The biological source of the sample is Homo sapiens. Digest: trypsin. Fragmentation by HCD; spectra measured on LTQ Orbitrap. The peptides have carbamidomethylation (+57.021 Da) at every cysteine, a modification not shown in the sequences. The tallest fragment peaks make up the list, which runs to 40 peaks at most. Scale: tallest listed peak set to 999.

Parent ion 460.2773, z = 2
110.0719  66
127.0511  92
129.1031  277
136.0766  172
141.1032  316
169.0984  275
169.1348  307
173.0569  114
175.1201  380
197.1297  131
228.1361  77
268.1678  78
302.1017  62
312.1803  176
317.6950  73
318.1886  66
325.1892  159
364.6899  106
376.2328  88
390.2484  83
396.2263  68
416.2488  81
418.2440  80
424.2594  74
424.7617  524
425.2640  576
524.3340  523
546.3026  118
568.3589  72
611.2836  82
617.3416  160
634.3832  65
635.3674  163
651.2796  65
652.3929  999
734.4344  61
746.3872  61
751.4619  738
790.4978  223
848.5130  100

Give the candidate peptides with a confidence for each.
APVQVIHR, 0.99

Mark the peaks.
110.0719	imm H
141.1032	a2
169.0984	b2
169.1348	int PV-CO
175.1201	y1
197.1297	int PV
228.1361	int VQ
268.1678	b3
312.1803	y2
318.1886	y5-NH3++
325.1892	int PVQ
376.2328	y6++
396.2263	b4
416.2488	y7-NH3++
424.2594	int PVQV
424.7617	y7++
425.2640	y3
524.3340	y4
635.3674	y5-NH3
652.3929	y5
734.4344	y6-NH3
751.4619	y6
848.5130	y7

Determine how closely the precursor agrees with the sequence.
Compared with the calculated m/z (460.2772), the error amounts to +0.1 ppm.

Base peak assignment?
m/z 652.3929 represents y5, namely the last 5 residues (QVIHR), charge 1+.